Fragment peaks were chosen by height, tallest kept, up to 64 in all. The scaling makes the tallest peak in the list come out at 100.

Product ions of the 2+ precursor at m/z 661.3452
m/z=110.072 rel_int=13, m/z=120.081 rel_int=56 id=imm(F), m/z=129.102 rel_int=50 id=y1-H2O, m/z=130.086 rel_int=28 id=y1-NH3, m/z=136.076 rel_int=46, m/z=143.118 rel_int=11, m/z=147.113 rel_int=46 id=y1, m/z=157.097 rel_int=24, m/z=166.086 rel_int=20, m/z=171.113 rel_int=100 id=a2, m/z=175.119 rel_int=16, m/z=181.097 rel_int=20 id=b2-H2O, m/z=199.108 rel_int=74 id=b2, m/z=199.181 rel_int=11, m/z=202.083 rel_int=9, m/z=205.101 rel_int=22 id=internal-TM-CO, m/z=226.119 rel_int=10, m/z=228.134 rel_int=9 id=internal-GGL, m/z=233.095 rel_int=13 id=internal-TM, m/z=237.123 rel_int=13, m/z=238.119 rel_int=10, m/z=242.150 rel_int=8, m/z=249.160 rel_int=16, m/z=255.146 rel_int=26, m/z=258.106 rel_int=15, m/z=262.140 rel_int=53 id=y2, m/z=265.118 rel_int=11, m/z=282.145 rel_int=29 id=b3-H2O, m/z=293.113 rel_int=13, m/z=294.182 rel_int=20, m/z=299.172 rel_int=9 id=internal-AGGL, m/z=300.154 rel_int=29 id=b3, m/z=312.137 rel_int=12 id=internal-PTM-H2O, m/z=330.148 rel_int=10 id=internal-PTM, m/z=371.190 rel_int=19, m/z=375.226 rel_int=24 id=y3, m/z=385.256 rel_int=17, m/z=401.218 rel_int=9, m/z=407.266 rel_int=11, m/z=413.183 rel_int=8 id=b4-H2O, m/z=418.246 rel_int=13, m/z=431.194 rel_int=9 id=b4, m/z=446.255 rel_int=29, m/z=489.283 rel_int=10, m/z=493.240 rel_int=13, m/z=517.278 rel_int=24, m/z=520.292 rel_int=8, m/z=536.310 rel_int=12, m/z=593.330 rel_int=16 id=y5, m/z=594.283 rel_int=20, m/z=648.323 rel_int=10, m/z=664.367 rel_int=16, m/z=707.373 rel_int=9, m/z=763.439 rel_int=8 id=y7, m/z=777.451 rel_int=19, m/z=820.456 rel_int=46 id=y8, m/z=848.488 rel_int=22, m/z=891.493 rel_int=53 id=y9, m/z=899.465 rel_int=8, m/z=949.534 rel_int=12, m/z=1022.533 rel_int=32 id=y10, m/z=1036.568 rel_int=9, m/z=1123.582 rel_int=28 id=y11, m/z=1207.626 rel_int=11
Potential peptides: {"TPTMAGGLFAIDK": "near certain"}
Mods: none
Theoretical neutral mass: 1320.6748 Da
Share of listed intensity explained: 57%
Backbone bonds with an ion: 9 of 12
Neutral mass: 1320.676 Da

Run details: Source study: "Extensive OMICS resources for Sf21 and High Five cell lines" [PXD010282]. The study's record names Spodoptera frugiperda and Trichoplusia ni. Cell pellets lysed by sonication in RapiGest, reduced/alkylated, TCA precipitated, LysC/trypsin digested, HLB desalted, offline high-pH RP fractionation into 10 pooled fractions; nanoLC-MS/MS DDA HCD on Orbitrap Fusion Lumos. For digestion, trypsin was used. Processing: isotope clusters collapsed and converted to charge 1; other peaks left as measured.